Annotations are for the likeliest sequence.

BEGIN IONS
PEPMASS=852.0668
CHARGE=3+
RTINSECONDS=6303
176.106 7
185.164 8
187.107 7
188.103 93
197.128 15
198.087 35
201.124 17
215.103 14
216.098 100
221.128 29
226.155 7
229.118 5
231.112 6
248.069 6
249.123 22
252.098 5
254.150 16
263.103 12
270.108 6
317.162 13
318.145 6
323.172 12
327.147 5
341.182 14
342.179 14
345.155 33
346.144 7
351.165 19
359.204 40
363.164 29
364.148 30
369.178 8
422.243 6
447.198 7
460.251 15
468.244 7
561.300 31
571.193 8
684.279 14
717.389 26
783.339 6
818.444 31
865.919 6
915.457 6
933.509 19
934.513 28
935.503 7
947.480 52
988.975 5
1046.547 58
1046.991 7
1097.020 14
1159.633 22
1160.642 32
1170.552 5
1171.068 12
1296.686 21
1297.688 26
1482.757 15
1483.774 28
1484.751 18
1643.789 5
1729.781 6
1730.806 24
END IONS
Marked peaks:
y3: 359.204
y4: 460.251
y5: 561.300
y7: 717.389
y8: 818.444
y9: 947.480
y10: 1046.547
y11: 1159.633
y12: 1296.686
y14: 1482.757
b2: 216.098
b3: 363.164
y3-NH3: 342.179
b2-H2O: 198.087
b3-H2O: 345.155
a2: 188.103
int. VS: 187.107
int. VT: 201.124
int. TF-CO: 221.128
int. VE: 229.118
int. TF-H2O: 231.112
int. SC[+57.0215]: 248.069
int. TF: 249.123
int. DF: 263.103
int. FTD: 364.148
y11+i: 1160.642
y12+i: 1297.688
Putative IDs:
- NTFTDFVSC[+57.0215]GEHLVETGVTTPSR (99%)
Modifications: carbamidomethylation on C9
Chemical formula: C109H168N30O39S
Error: -0.8 ppm
Explained intensity: 67%
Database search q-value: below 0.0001
Order not shown by the fragments: N1-T2, T4-C9, G10-E11, G17-V18, P21-R23

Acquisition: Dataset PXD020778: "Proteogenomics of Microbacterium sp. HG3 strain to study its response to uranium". The sample was taken from Microbacterium sp. Sample conditions: strain: HG3. Digestion was done with trypsin. Mass spectrometer: Q Exactive HF.